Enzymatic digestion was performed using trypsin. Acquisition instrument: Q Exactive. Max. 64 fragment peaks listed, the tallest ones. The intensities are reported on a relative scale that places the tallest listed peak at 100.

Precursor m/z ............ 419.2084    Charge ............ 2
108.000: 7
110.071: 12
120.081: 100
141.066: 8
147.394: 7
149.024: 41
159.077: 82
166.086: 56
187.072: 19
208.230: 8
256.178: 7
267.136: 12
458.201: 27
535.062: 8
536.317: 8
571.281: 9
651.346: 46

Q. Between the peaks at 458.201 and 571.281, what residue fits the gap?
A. Spacing 113.080 -> leucine or isoleucine (L/I), residue mass 113.084.

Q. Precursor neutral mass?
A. The neutral mass is 836.402 Da, from (m/z − 1.00728) × 2.

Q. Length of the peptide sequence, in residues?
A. It has 7 residues.

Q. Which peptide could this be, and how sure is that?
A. DADRLTF, 98%

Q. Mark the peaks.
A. immonium F at 120.081; a2 at 159.077; y1 at 166.086; y5 at 651.346; b4 at 458.201; b2 at 187.072; y2 at 267.136; b5 at 571.281; y4 at 536.317

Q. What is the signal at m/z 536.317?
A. The ion observed at m/z 536.317 is y4. It represents the last 4 residues (RLTF), charge 1+.